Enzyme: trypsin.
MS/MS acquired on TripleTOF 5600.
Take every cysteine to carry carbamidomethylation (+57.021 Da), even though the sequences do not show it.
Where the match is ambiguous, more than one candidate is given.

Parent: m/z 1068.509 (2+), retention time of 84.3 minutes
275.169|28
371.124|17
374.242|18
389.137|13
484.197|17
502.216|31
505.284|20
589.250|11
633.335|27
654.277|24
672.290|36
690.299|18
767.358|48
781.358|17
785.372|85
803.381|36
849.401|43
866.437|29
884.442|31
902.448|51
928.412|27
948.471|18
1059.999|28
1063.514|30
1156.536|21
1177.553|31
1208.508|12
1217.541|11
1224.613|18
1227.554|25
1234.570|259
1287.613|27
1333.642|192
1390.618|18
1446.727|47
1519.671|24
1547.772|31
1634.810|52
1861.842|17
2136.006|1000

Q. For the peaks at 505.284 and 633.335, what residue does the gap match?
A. The difference is 128.051, which corresponds to glutamine (Q), residue mass 128.059.

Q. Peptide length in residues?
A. Its length is 20 residues.

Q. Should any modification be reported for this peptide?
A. No modifications to list.

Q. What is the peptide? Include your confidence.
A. DGSELSTIVGNDVSEQMVQK
Est. probability: 99%

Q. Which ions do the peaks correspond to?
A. y2 275.17, b4-H2O 371.12, y3 374.24, b4 389.14, b5-H2O 484.20, b5 502.22, y4 505.28, b6 589.25, y5 633.34, b7-H2O 672.29, b7 690.30, b8-H2O 785.37, b8 803.38, y7 849.40, b9-H2O 884.44, b9 902.45, y8 948.47, precursor-NH3^2+ 1060.00, y9 1063.51, y10 1177.55, y11-NH3 1217.54, y11 1234.57, b13 1287.61, y12 1333.64, y13 1446.73, y14 1547.77, y15 1634.81, b18 1861.84, precursor 2136.01

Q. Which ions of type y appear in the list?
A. y2, y3, y4, y5, y7, y8, y9, y10, y11, y12, y13, y14 and y15.

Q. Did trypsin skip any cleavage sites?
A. Missed cleavages: none.